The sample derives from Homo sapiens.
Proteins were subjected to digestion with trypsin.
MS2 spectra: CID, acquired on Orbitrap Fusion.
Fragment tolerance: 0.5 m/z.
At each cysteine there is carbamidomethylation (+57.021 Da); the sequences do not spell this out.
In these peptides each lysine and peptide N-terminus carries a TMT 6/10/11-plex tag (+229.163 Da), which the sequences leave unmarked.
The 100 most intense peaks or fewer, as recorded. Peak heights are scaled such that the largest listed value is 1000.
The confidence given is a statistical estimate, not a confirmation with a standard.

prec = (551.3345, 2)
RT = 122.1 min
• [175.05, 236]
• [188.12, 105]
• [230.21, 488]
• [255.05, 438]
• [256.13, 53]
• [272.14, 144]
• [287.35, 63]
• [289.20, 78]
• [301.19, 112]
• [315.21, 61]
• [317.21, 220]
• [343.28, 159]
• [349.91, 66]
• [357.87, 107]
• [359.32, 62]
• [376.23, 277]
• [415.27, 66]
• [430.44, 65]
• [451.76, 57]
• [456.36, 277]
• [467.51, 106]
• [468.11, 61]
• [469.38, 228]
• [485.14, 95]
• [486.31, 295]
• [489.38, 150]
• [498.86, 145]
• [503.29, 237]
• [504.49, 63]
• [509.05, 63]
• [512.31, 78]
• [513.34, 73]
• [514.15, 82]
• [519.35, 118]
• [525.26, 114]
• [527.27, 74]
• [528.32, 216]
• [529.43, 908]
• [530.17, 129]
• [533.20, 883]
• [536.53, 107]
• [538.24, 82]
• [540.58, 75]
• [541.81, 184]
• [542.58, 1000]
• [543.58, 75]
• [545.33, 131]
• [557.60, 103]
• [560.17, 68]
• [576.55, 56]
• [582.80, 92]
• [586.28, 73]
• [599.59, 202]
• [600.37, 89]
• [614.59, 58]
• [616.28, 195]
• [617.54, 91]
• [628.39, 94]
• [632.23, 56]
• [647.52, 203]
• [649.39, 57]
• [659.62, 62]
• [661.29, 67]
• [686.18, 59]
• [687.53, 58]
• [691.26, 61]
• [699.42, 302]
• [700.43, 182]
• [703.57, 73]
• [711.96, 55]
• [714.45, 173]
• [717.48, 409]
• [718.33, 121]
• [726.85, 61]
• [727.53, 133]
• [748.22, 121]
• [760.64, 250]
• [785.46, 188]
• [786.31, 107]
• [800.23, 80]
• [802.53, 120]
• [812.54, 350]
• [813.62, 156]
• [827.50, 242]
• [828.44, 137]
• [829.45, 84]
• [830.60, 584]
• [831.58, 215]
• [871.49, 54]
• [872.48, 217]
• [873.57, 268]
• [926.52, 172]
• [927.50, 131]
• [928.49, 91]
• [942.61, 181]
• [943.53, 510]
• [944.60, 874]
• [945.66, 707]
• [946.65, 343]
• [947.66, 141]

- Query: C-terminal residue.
  It is arginine (R).

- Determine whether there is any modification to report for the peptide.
  No, there is none to report.

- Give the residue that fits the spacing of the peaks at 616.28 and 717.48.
  The separation is 101.20, consistent with threonine (T) at residue mass 101.05.

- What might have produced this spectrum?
  SWITIPR
ID confidence: firm, 98%

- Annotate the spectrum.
  m/z 542.58: precursor-H2O^2
m/z 830.60: b5
m/z 717.48: b4
m/z 812.54: b5-H2O
m/z 699.42: b4-H2O
m/z 486.31: y4
m/z 503.29: b2
m/z 175.05: y1
m/z 317.21: b1
m/z 831.58: b5 13C
m/z 616.28: b3
m/z 785.46: y6
m/z 700.43: b4-H2O 13C
m/z 813.62: b5-H2O 13C
m/z 272.14: y2
m/z 718.33: b4 13C
m/z 786.31: y6 13C
m/z 289.20: a1
m/z 504.49: b2 13C

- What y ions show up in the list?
  y1, y2, y4 and y6.